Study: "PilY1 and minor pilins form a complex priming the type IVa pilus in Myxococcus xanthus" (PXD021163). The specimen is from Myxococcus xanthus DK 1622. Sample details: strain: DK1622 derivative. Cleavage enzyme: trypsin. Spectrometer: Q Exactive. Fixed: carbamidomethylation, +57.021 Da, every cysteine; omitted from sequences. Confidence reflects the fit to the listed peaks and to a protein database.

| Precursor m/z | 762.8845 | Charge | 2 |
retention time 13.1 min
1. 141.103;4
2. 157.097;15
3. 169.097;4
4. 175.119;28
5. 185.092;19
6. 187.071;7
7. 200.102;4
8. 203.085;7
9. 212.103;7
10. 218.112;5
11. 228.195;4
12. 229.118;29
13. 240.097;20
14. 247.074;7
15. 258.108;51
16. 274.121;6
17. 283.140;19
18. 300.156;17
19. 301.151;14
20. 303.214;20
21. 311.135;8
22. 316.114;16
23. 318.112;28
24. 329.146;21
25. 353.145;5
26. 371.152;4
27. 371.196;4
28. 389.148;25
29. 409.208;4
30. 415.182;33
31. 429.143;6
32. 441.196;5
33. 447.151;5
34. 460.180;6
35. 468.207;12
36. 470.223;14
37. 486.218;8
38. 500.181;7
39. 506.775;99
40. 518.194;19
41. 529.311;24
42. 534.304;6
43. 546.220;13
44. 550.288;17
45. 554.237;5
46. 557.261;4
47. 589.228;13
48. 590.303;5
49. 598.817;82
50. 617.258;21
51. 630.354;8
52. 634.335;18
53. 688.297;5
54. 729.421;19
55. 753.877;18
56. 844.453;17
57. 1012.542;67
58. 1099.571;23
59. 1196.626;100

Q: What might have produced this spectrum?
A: EGAAPSPADVTPEKR
Confidence: secure, 99%
Other candidates: none in contention

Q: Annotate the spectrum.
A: 175.119 y1, 303.214 y2, 529.311 y4, 630.354 y5, 729.421 y6, 844.453 y7, 1012.542 y9, 506.775 y9 2+, 1099.571 y10, 550.288 y10 2+, 1196.626 y11, 598.817 y11 2+, 634.335 y12 2+, 187.071 b2, 258.108 b3, 329.146 b4, 590.303 y11-NH3 2+, 240.097 b3-H2O, 311.135 b4-H2O, 301.151 a4, 753.877 precursor-H2O 2+, 141.103 internal AP-CO, 157.097 internal PS-CO, 169.097 internal AP, 185.092 internal PS, 200.102 internal GAA, 468.207 internal PSPAD

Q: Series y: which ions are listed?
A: y1, y2, y4, y5, y6, y7, y9, y10, y11 and y12.

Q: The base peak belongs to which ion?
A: That peak, m/z 1196.626, is y11: the last 11 residues (PSPADVTPEKR), charge 1+.

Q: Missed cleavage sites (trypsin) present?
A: The peptide has 1, after K14.